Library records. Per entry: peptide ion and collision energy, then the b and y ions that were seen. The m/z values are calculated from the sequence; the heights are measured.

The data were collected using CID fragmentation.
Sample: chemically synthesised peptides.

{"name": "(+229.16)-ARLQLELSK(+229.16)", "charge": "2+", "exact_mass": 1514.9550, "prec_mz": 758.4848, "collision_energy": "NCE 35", "mz_values": [576.392,940.578,1059.661,376.276,463.308,705.434,1140.694,1053.662,698.451,457.308,818.518,811.535,946.577,570.393,608.385,301.207,1215.762,530.334,470.793,473.792,570.851,527.335,406.271], "intensity_values": [100,93,61,51,44,30,27,25,23,20,20,19,16,15,14,13,8,6,5,5,5,4,2], "annotation": ["y3","b6","y7","y1","y2","y4","b8","b7","b4","b2","y5","b5","y6","b3","y8²⁺","b1","y8","y7²⁺","b6²⁺","y6²⁺","b8²⁺","b7²⁺","b5²⁺"]}

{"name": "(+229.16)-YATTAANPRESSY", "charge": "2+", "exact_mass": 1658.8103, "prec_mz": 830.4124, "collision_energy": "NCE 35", "mz_values": [1267.591,1196.554,808.440,393.234,1095.506,994.459,737.403,464.271,565.318,923.422,666.366,739.875,852.385,738.342,641.289,652.843,426.696,485.188,588.322,696.359], "intensity_values": [100,77,59,48,48,42,41,32,30,30,28,19,16,7,5,4,1,1,1,1], "annotation": ["y12","y11","b6","b1","y10","y9","b5","b2","b3","y8","b4","b12²⁺","y7","y6","y5","b10²⁺","y7²⁺","y4","b9²⁺","b11²⁺"]}

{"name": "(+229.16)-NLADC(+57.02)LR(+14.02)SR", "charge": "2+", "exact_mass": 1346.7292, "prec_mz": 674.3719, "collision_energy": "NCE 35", "mz_values": [643.361,705.382,587.316,457.297,344.213,528.334,1173.625,262.151,502.769,543.800,545.352,803.392,820.409,916.476,891.447,1086.593,1004.531], "intensity_values": [100,44,18,7,6,6,4,3,3,3,3,3,3,3,2,2,1], "annotation": ["b4","y5","b8²⁺","b2","b1","b3","b8","y2","y8²⁺","b7²⁺","y4","b5","y6","b6","y7","b7","y8"]}